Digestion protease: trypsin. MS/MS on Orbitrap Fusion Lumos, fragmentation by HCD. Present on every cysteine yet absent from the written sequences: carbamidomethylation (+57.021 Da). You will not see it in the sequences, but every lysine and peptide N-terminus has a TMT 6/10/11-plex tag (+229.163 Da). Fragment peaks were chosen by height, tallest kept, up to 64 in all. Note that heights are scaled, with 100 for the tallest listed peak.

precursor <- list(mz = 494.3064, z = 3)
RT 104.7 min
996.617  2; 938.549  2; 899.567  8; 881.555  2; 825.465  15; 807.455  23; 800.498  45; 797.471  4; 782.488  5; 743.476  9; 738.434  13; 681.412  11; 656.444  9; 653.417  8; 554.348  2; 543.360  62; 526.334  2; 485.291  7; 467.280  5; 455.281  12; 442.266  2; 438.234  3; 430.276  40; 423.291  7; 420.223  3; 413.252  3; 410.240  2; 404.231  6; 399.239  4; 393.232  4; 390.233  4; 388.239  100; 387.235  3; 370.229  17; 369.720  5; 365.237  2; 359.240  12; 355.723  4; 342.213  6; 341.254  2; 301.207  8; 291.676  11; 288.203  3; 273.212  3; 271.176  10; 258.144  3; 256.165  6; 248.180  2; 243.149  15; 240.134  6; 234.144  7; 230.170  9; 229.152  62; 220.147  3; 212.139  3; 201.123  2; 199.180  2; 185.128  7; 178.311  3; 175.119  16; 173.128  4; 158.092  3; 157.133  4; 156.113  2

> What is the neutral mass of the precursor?
1479.897 Da, the result of (m/z minus 1.00728) times 3.

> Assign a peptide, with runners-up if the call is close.
1. ASPPVGSILAAIR	very high

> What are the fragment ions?
157.13: LA-CO internal
158.09: y1-NH3
173.13: SI-CO internal
175.12: y1
185.13: LA internal
201.12: SI internal
230.17: whole tag
240.13: GSI-H2O internal
256.17: LAA internal
258.14: GSI internal
271.18: y2-NH3
273.21: a1
288.20: y2
301.21: b1
342.21: y3-NH3
359.24: y3
370.23: b2-H2O
388.24: b2
413.25: y4-NH3
430.28: y4
438.23: PPVGS internal
467.28: b3-H2O
485.29: b3
526.33: y5-NH3
543.36: y5
653.42: a5
656.44: y6
681.41: b5
738.43: b6
743.48: y7
782.49: y8-H2O
797.47: a7
800.50: y8
807.46: b7-H2O
825.47: b7
881.56: y9-H2O
899.57: y9
938.55: b8
996.62: y10